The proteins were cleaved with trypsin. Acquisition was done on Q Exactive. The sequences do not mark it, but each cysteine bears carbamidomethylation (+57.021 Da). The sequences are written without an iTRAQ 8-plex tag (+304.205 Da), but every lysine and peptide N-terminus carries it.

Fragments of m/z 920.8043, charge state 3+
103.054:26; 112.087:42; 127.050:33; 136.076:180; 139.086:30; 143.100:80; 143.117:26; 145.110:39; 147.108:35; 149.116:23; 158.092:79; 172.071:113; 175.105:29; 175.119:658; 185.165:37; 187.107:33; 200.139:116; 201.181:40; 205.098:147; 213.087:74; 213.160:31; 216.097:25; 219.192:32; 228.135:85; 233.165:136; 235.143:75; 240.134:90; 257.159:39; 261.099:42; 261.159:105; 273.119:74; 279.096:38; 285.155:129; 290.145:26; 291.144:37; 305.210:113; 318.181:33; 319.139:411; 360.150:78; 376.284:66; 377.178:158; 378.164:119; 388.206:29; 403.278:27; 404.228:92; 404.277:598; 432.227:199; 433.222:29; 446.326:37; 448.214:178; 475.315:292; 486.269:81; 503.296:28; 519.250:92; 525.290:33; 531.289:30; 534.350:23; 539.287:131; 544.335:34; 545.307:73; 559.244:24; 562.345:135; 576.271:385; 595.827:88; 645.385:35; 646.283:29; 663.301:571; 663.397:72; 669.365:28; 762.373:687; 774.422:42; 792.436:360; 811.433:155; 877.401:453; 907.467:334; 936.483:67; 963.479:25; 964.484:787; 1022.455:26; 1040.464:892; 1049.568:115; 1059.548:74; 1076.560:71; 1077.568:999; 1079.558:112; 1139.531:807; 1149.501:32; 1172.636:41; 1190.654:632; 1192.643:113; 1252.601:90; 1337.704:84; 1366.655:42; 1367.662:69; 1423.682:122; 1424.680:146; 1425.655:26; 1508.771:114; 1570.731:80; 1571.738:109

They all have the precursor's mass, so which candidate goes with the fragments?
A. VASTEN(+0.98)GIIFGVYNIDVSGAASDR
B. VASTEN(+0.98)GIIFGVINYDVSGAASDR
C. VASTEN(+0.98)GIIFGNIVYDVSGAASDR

VASTEN(+0.98)GIIFGNIVYDVSGAASDR (C).

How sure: firm
Explained peaks: 1077.568 = b8, 1040.464 = y10, 1139.531 = y11, 964.484 = b7, 762.373 = y8, 175.119 = y1, 1190.654 = b9, 404.277 = b1, 663.301 = y7, 877.401 = y9, 319.139 = internal FGN, 576.271 = y6, 792.436 = b5, 907.467 = b6, 475.315 = b2, 136.076 = Imm-Y, 448.214 = y4, 377.178 = y3, 205.098 = internal FG, 1424.680 = y14 isotope, 233.165 = internal IF-28, 562.345 = b3, 285.155 = internal GNI, 1423.682 = y14, 378.164 = internal VYD, 200.139 = internal NI-28, 1049.568 = a8, 1508.771 = b12, 172.071 = internal GN, 305.210 = whole tag, 1571.738 = y15 isotope, 261.159 = internal IF, 519.250 = y5, 1252.601 = y12, 228.135 = internal NI, 1337.704 = b10, 1570.731 = y15, 158.092 = y1-17, 360.150 = y3-17, 1059.548 = b8-18, 273.119 = y2-17, 663.397 = b4, 1367.662 = y13 isotope, 376.284 = a1, 774.422 = b5-18, 112.087 = Imm-R-17, 1366.655 = y13, 1172.636 = b9-18, 279.096 = internal YD, 185.165 = internal IV-28, 645.385 = b4-18, 544.335 = b3-18, 187.107 = internal VS, 318.181 = internal IFG, 213.160 = internal IV, 646.283 = y7-17, 290.145 = y2, 1022.455 = y10-18, 216.097 = y4-17^2, 559.244 = y6-17, 534.350 = a3